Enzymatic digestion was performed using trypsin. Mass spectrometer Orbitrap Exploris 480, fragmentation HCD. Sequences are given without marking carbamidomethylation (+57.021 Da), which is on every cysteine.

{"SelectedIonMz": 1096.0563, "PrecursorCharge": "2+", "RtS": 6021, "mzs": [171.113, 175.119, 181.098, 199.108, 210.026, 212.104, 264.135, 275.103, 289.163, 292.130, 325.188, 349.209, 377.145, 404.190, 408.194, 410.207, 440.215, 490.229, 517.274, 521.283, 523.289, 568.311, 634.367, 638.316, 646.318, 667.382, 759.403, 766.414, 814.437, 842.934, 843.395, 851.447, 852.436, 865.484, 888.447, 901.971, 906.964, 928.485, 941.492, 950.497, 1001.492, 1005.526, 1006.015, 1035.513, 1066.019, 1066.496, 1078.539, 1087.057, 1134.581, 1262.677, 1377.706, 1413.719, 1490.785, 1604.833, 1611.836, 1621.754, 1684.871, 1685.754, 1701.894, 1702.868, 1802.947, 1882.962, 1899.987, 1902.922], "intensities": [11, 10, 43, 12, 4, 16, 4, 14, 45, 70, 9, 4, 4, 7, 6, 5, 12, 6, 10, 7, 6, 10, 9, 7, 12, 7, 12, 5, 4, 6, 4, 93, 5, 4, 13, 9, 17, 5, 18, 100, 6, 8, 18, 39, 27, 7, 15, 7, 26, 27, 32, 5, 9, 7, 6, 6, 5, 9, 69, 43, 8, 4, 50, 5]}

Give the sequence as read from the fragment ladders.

Charge 2+ and m/z 1096.0563 put the neutral mass of the precursor at 2190.098 Da.

With water plus a proton (19.018) as the starting point, the y ladder from the C-terminus reads:
y1 175.119: +156.101 = R
y? 289.163: +114.044 = tentatively N, or G + G
y? 404.190: +115.027 = D
y? 517.274: +113.084 = L/I
y? 646.318: +129.044 = E
y? 759.403: +113.085 = L/I
y? 888.447: +129.044 = E
y? 1035.513: +147.066 = F
y? 1134.581: +99.068 = V
y? 1262.677: +128.096 = K
y? 1377.706: +115.029 = D
y? 1490.785: +113.079 = L/I
y? 1604.833: +114.048 = N
y? 1701.894: +97.061 = P
y? 1802.947: +101.053 = T
y? 1899.987: +97.040 = P
Interval from the last y ion to the full peptide (MH+): 291.12 = a gap that may be Q + Y (this step gives no order)

Stepping through the b ions from the N-terminus, beginning from a proton (1.007):
b2 292.130: +291.123 = a gap that may be Q + Y (this step gives no order)
b4 490.229: +198.099 = a gap that may be P + T (this step gives no order)

The steps fix (291.123 Da)PTPNLDKVFELELD(114.044 Da)R, where a mass stands for residues that they leave open. Any L could be I.

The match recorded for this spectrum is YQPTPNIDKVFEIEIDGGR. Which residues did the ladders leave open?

The gap of 291.123 is YQ, calculated 291.122.
The gap of 114.044 is GG, calculated 114.043.
The peptide's calculated mass is 2190.096 Da.

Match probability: 99%
Peak identities:
  175.12 y1 +R
  289.16 y3 +GG
  404.19 y4 +D
  517.27 y5 +I
  646.32 y6 +E
  759.40 y7 +I
  888.45 y8 +E
  1035.51 y9 +F
  1134.58 y10 +V
  1262.68 y11 +K
  1377.71 y12 +D
  1490.79 y13 +I
  1604.83 y14 +N
  1701.89 y15 +P
  851.45 y15²⁺
  1802.95 y16 +T
  901.97 y16²⁺
  1899.99 y17 +P
  950.50 y17²⁺
  292.13 b2 +YQ
  490.23 b4 +PT
  1684.87 y15-NH3
  842.93 y15-NH3²⁺
  1882.96 y17-NH3
  941.49 y17-H2O²⁺
  1005.53 y18-H2O²⁺
  1006.02 y18-NH3²⁺
  275.10 b2-NH3
  264.14 a2
  1087.06 p-H2O²⁺
  171.11 internal PT-CO
  181.10 internal PT-H2O
  199.11 internal PT
  212.10 internal PN
  325.19 internal PNI
  410.21 internal PTPN
  440.22 internal PNID
  523.29 internal PTPNI
  568.31 internal PNIDK
  638.32 internal PTPNID
  667.38 internal PNIDKV